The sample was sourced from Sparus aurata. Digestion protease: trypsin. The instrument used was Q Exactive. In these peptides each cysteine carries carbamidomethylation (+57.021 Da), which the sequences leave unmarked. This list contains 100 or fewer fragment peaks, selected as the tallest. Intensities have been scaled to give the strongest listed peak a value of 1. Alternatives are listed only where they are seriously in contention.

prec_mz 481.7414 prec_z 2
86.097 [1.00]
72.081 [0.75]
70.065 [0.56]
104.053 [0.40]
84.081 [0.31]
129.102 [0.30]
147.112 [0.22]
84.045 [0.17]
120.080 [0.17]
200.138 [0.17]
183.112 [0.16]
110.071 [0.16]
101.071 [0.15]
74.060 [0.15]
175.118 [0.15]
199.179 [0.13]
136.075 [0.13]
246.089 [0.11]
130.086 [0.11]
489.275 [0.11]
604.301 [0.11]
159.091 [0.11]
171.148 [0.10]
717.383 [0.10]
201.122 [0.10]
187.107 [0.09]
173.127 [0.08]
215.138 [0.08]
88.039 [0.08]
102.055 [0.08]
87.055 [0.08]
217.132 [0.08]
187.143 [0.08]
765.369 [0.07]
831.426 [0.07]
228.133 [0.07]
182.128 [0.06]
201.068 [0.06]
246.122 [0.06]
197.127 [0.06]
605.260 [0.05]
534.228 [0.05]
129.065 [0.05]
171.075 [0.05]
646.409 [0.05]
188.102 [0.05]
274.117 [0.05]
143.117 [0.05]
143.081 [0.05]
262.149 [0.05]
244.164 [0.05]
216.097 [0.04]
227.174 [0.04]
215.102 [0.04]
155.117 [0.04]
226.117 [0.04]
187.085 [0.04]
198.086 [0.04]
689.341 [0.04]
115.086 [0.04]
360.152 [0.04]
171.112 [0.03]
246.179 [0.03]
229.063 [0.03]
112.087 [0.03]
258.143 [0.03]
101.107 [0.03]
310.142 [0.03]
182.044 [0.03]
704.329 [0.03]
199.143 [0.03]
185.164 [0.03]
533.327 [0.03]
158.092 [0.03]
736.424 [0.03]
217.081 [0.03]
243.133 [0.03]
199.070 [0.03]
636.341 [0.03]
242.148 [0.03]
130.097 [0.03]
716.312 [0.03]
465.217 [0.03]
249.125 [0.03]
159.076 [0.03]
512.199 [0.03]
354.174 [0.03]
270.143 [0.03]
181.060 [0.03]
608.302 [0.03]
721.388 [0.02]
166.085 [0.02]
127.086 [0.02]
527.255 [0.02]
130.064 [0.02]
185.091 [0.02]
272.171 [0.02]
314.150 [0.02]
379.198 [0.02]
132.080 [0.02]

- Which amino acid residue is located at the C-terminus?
  The residue is arginine (R).

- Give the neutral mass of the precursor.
  The value is 961.468 Da, the product of (m/z − 1.00728) and 2.

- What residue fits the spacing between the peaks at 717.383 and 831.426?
  Difference 114.043, in line with asparagine (N) (residue mass 114.043).

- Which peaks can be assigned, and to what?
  {"L/I immonium": 86.097, "N immonium": 87.055, "D immonium": 88.039, "M immonium": 104.053, "R-NH3 immonium": 112.087, "y_1-NH3": 158.092, "y_1": 175.118, "b_2-NH3": 229.063, "b_2": 246.089, "y_2": 262.149, "y_4": 489.275, "y_5": 604.301, "y_6": 717.383, "y_7": 831.426}

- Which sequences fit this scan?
  MNLDNLSR
Match probability: 0.99

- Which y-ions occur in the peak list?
  y1, y2, y4, y5, y6 and y7.

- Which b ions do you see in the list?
  b2.

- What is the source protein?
  Si:dkey-85k7.12 (A0A671UPQ6), residues 423 to 430.

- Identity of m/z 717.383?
  The identity of the m/z 717.383 peak is y_6: the last 6 residues (LDNLSR), charge 1+.